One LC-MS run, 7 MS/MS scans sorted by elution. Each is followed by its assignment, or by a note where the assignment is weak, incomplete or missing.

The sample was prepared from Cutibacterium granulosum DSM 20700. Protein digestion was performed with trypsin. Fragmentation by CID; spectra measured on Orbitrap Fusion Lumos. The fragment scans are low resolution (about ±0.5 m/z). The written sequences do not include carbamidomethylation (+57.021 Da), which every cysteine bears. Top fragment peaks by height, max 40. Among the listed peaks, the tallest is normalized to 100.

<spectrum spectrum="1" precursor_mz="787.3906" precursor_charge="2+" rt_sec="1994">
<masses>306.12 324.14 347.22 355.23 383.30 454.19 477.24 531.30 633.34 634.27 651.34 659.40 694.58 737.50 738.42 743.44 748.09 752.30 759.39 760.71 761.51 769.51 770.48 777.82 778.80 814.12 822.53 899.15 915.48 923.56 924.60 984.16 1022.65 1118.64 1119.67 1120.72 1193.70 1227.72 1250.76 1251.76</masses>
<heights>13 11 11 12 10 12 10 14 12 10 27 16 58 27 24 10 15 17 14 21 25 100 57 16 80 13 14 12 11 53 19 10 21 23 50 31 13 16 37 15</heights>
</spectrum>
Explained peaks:
306.12  b3-H2O+
324.14  b3+
347.22  y3+
531.30  y5+
633.34  b7-H2O+
651.34  b7+
659.40  y6+
694.58  y13++
752.30  b8+
778.80  parent-H2O++
822.53  y7+
915.48  b9+
923.56  y8+
924.60  y8+ M+1
1022.65  y9+
1118.64  y10-H2O+
1119.67  y10-NH3+
1120.72  y10-NH3+ M+1
1193.70  y11+
1227.72  b12+
1250.76  y12+
1251.76  y12+ M+1
Peptide candidates:
  ADHGGNVTYQALATR | near certain, 99%
Formula: C66H104N22O23 | Calculated monoisotopic mass: 1572.7645 Da | Protein's organism: Cutibacterium granulosum | Neutral mass: 1572.767 Da | Specificity: one end was not made by the enzyme | Stretches of unproven order: A1-D2, G5-N6, A11-L12, A13-R15

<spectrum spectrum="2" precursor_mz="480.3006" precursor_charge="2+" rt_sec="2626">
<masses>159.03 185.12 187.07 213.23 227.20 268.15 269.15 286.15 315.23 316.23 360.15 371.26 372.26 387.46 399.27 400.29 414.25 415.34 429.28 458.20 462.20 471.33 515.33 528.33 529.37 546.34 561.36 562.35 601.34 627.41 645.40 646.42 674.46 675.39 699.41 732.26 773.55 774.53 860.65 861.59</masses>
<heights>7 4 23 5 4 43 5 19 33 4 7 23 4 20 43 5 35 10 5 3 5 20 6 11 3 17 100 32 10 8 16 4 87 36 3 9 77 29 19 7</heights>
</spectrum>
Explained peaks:
159.03  a2+
187.07  b2+
268.15  b3-H2O+
286.15  b3+
315.23  y3+
371.26  a4+
387.46  y7++
399.27  b4+
400.29  b4+ M+1
414.25  y4+
415.34  y4+ M+1
471.33  parent-H2O++
528.33  b5-H2O+
529.37  b5-H2O+ M+1
546.34  b5+
561.36  y5+
562.35  y5+ M+1
627.41  b6-H2O+
645.40  b6+
646.42  b6+ M+1
674.46  y6+
675.39  y6+ M+1
773.55  y7+
774.53  y7+ M+1
860.65  y8+
861.59  y8+ M+1
Peptide candidates:
  VSVIFVPAK | near certain, 99%
Formula: C47H78N10O11 | Calculated monoisotopic mass: 958.5852 Da | Protein's organism: Cutibacterium granulosum | Neutral mass: 958.587 Da | Specificity: one end was not made by the enzyme | Stretches of unproven order: P7-K9

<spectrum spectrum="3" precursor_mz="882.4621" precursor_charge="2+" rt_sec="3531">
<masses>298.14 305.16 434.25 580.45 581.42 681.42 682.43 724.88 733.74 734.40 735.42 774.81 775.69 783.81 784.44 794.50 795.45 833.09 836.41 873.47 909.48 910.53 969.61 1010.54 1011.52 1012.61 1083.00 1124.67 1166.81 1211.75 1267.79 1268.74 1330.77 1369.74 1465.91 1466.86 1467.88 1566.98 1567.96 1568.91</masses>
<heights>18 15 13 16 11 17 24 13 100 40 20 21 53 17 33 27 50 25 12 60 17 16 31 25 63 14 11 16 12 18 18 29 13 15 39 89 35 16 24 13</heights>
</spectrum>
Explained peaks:
298.14  b3+
305.16  y3+
434.25  y4+
581.42  y5+
682.43  y6+
733.74  y14++
775.69  y15-H2O++
784.44  y15++
795.45  y7+
833.09  y16++
873.47  parent-H2O++
910.53  y8+
969.61  b10+
1011.52  y9+
1012.61  y9+ M+1
1124.67  y10+
1211.75  y11+
1268.74  y12+
1330.77  b13+
1369.74  y13+
1466.86  y14+
1467.88  y14+ M+1
1567.96  y15+
1568.91  y15+ M+1
Peptide candidates:
  VPTPTGSLTDLTFQ[Deamidated]ASK | very likely, 95%
Formula: C78H126N18O28 | Calculated monoisotopic mass: 1762.8989 Da | Protein's organism: Cutibacterium granulosum | Neutral mass: 1762.910 Da | Stretches of unproven order: A15-K17

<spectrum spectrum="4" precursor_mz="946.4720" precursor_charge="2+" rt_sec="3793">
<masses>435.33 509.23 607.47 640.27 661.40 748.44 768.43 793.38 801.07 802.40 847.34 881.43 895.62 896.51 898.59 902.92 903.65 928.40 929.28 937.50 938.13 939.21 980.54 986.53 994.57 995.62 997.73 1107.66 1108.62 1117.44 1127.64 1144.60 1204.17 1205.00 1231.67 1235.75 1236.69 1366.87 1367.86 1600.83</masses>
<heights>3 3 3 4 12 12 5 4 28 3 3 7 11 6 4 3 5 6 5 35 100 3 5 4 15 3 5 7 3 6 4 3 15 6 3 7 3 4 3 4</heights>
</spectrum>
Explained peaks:
435.33  y3+
509.23  b4-NH3+
640.27  b5-NH3+
661.40  y5+
748.44  y6+
768.43  b6-NH3+
801.07  y13++
881.43  b7-NH3+
895.62  y7+
896.51  y7+ M+1
898.59  b7+
937.50  parent-H2O++
980.54  b8-NH3+
994.57  y8+
995.62  y8+ M+1
1107.66  y9+
1108.62  y9+ M+1
1127.64  b9-NH3+
1144.60  b9+
1231.67  b10+
1235.75  y10+
1236.69  y10+ M+1
1366.87  y11+
1367.86  y11+ M+1
1600.83  y13+
Peptide candidates:
  QYPHMQIVFSPEFLR | very likely, 90%
Formula: C89H130N22O22S | Calculated monoisotopic mass: 1890.9451 Da | Neutral mass: 1890.929 Da | Stretches of unproven order: Q1-Y2, P3-H4, P11-E12, F13-R15

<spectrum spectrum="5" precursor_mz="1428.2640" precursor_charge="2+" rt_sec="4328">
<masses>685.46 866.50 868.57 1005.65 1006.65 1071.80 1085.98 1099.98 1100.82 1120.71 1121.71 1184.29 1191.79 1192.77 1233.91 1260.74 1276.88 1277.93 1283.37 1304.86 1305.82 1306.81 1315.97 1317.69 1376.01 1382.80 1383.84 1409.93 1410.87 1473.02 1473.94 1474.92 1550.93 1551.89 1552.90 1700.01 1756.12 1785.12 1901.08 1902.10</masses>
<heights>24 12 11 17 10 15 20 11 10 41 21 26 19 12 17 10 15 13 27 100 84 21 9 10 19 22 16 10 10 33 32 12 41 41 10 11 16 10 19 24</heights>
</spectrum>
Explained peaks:
685.46  y7+
868.57  b7+
1005.65  b8+
1006.65  b8+ M+1
1120.71  b9+
1121.71  b9+ M+1
1191.79  b10+
1192.77  b10+ M+1
1276.88  a11+
1304.86  b11+
1305.82  b11+ M+1
1382.80  y14+
1473.02  b13+
1473.94  b13+ M+1
1550.93  y16+
1551.89  y16+ M+1
1901.08  b17+
1902.10  b17+ M+1
Peptide candidates:
  RLVEAWLHDALPAPESDVGLPVVVGQS selected as M+1 | very likely, 90%
Formula: C129H204N34O39 | Calculated monoisotopic mass: 2853.5025 Da | Neutral mass: 2854.513 Da (M+1 peak) | Stretches of unproven order: R1-L7, P12-A13, P14-D17, V18-L20, P21-S27

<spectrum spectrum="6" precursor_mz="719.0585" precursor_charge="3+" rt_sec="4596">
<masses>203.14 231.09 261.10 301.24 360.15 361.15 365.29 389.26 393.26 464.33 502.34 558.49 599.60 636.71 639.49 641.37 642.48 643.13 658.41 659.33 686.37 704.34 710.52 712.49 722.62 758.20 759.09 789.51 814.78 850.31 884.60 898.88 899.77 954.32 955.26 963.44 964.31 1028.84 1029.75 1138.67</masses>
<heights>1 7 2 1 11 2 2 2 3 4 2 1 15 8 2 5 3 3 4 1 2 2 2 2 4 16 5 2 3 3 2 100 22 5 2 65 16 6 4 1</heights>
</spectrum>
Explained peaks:
231.09  b2+
360.15  b3+
361.15  b3+ M+1
389.26  y3+
464.33  b9++
502.34  y4+
599.60  y16+++
636.71  y17-H2O+++ or y17-NH3+++
641.37  b6+
658.41  y11++
722.62  y12++
758.20  y13++
814.78  y14++
850.31  y15++
898.88  y16++
963.44  y17++
1028.84  y18++
Peptide candidates:
  VMEPALAQSLFESIHLLTR | near certain, 99%
Formula: C97H159N25O28S | Calculated monoisotopic mass: 2154.1507 Da | Protein's organism: Cutibacterium granulosum | Neutral mass: 2154.154 Da | Specificity: one end was not made by the enzyme | Stretches of unproven order: L10-H15, L17-R19

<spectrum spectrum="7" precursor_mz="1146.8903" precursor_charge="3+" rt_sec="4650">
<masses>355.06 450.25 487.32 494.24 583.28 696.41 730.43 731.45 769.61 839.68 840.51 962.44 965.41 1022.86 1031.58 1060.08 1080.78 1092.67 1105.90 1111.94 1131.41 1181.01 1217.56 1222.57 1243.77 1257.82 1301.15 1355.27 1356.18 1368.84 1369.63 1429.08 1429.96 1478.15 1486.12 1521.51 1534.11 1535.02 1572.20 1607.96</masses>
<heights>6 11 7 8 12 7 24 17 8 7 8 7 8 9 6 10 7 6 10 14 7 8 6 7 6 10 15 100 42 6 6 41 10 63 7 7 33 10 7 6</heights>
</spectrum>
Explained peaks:
355.06  b3-H2O+
450.25  y4+
583.28  b5+
730.43  b6+
1022.86  y29+++
1031.58  b9+
1111.94  y21++
1181.01  b21++
1217.56  b11+
1301.15  b24++
1355.27  y26++
1429.08  y27++
1534.11  y29++
Peptide candidates:
  DEQPIFPGFAN[Deamidated]PDPTYHGIVYAGLGEMAFGVK | likely, 70%
Neutral mass: 3437.649 Da